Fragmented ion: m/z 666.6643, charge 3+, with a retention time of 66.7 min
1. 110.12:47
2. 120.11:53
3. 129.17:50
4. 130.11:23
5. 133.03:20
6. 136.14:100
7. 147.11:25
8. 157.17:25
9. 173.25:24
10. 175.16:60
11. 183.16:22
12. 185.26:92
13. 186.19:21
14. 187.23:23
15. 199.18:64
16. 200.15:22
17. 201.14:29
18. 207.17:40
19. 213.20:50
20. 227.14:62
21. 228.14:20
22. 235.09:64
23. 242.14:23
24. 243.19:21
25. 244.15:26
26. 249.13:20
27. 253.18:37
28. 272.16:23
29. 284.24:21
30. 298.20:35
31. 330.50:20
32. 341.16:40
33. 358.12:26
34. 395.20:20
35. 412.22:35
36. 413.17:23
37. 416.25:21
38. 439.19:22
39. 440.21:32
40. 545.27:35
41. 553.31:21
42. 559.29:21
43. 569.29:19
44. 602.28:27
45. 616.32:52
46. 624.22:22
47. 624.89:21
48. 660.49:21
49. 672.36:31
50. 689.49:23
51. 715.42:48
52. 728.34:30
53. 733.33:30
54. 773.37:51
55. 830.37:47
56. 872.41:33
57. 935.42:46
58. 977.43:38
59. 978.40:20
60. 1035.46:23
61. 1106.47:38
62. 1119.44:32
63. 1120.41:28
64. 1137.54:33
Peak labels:
  175.16 y1 +R
  416.25 y3 +LK
  545.27 y4 +E
  616.32 y5 +A
  715.42 y6 +V
  830.37 y7 +D
  977.43 y8 +F
  1137.54 y9 +C[+57.0215]
  569.29 y9++
  935.42 y15++
  244.15 b2 +QD
  358.12 b3 +N
  733.33 b6 +VYL
  439.19 b4-H2O
  602.28 b5-H2O
  624.22 y15+++ or y10-H2O++
  120.11 F immonium
  136.14 Y immonium
  978.40 y8 iso1
Plausible peptides: {"QDNVYLQC[+57.0215]FDVAELKR": "99%"}
Chemical formula: C87H136N24O28S | Precursor mass error: +1.7 ppm | Intensity explained: 33% | Bonds covered: 12 of 15 | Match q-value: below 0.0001 | Neutral mass: 1996.971 Da | Order not fixed by the main ion series: V4-L6, L14-K15

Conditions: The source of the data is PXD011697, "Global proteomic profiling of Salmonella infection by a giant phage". The sample comes from Salmonella phage SPN3US. Sample details: material: cells; medium: M9CA medium with glucose. Proteolytic enzyme: trypsin. Measurements were performed with Orbitrap Fusion Lumos as the instrument. Expect fragment mass errors of up to 0.5 m/z.